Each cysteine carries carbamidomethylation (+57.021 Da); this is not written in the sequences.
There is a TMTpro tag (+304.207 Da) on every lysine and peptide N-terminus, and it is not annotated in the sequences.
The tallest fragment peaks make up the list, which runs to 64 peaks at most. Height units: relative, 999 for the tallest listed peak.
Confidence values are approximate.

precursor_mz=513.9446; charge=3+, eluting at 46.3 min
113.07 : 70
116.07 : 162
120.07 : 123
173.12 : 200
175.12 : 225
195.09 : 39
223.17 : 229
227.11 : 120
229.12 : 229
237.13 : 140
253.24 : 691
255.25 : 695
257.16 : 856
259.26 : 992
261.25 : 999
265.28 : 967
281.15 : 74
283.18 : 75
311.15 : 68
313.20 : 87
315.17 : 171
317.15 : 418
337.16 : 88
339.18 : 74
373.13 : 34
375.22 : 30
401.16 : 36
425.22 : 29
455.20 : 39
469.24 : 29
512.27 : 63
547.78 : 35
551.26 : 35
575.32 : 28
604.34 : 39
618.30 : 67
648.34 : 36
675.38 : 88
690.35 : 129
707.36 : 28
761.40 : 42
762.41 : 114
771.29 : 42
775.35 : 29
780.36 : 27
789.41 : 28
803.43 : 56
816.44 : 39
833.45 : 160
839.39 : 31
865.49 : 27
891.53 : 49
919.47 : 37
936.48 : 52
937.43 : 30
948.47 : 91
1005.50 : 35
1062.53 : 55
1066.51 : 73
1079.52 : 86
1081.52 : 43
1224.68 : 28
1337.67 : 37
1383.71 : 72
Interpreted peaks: 175.12 y(1) +R, 604.34 y(6), 675.38 y(7) +A, 762.41 y(8) +S, 833.45 y(9) +A, 948.47 y(10) +D, 1079.52 y(11) +M, 936.48 b(6), 512.27 b(7)++ +S, 547.78 b(8)++ +A, 257.16 y(2)-NH3, 575.32 b(2)-NH3, 690.35 b(3)-NH3, 761.40 b(4)-NH3, 919.47 b(6)-NH3, 1005.50 b(7)-H2O
Candidates, best first:
  RMDASASAATVR [near certain]
Elemental formula: C56[13C]7H111N19[15N]2O21S | Calculated monoisotopic mass: 1538.8160 Da | Explained intensity: 21% | Observed mass: 1538.812 Da | Order taken from the database: A9-V11

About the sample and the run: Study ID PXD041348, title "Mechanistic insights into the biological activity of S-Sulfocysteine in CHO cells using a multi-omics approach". Sample: Cricetulus griseus. The sample: run type: fraction series; strain: CHO-K1 GS; material: cells; extract: tryptic peptides, high pH reversed-phase fraction; fraction: fraction 2. Proteolysis: trypsin. Mass spectrometer: timsTOF Pro.